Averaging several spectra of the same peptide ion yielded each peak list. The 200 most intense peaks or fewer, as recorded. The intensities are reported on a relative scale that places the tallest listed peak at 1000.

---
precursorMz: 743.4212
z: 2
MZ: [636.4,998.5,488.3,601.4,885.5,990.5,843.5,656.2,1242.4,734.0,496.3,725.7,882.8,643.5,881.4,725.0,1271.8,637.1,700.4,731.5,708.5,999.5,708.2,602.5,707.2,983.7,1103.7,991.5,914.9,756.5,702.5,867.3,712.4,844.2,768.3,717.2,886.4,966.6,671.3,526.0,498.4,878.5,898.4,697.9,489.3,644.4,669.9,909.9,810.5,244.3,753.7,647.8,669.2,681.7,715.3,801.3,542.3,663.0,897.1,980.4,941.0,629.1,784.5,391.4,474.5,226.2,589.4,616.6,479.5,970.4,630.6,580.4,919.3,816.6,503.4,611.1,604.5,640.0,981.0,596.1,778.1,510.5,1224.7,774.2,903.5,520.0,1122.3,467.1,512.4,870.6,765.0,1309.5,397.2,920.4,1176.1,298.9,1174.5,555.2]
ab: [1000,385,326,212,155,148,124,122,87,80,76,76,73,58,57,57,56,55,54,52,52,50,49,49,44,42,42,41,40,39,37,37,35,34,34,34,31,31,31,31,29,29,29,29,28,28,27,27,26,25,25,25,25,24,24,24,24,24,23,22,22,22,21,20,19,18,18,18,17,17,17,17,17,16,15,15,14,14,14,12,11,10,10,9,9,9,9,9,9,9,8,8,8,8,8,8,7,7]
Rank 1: DVPALFIELPFPK (99%)
Calculated monoisotopic mass: 1484.8279 Da
From protein: Mating-type switching protein swi1 (swi1, Q9UUM2)
Position in protein: 655-667
Protein's organism: Schizosaccharomyces pombe
Annotation: 244.3: y2; 391.4: y3; 488.3: y4; 489.3: y4+i; 496.3: b5; 601.4: y5; 602.5: y5+i; 636.4: y11(2+); 643.5: b6; 644.4: b6+i; 712.4: y6-18; 756.5: b7; 843.5: y7; 885.5: b8; 886.4: b8+i; 990.5: y8; 991.5: y8+i; 998.5: b9; 999.5: b9+i; 1103.7: y9; 1271.8: y11

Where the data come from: The material is from Schizosaccharomyces pombe. For these spectra the fragmentation method was CID. Fragment m/z values are accurate only to about 0.5.